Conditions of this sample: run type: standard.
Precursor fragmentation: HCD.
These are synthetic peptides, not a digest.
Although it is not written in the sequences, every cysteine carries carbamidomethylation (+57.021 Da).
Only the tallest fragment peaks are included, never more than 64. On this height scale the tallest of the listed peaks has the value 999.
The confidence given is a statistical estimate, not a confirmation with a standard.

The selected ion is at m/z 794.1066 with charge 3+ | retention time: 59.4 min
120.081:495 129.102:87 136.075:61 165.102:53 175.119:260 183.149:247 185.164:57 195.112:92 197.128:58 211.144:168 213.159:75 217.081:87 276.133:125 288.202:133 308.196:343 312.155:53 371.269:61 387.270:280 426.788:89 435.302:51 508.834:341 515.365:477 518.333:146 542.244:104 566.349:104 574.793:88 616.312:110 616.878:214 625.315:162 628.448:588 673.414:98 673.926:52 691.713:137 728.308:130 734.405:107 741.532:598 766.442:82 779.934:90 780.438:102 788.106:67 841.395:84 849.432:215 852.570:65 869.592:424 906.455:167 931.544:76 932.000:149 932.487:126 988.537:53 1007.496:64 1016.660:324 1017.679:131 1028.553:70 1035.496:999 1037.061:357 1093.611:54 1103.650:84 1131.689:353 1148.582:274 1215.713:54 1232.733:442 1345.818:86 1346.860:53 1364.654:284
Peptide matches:
* PPLPLSEDGEITDFQLLKVIR [confident]
Formula: C109H178N26O33 | Theoretical neutral mass: 2379.3050 Da | Explained intensity: 84% | Neutral mass: 2379.298 Da
Ion assignments: b10 (1035.496) | y6 (741.532) | y5 (628.448) | immonium F (120.081) | y4 (515.365) | y10 (1232.733) | y7 (869.592) | y18++ (1037.061) | y9 (1131.689) | b3 (308.196) | y8++ (508.834) | y8 (1016.660) | b13 (1364.654) | y3 (387.270) | b11 (1148.582) | y1 (175.119) | int PL-CO (183.149) | b8 (849.432) | int PL (211.144) | b9 (906.455) | y16++ (932.000) | b5 (518.333) | y18+++ (691.713) | y2 (288.202) | int FQ (276.133) | b7 (734.405) | y9++ (566.349) | int PLSED (542.244) | y11++ (673.414) | b2 (195.112) | y7-NH3++ (426.788) | int SE (217.081) | y11 (1345.818) | y13++ (766.442) | int VI (213.159) | y18-NH3++ (1028.553) | precursor-H2O+++ (788.106) | y7-NH3 (852.570) | a10 (1007.496) | y6++ (371.269) | int VI-CO (185.164) | y10-NH3 (1215.713) | y19++ (1093.611) | y17++ (988.537) | y7++ (435.302)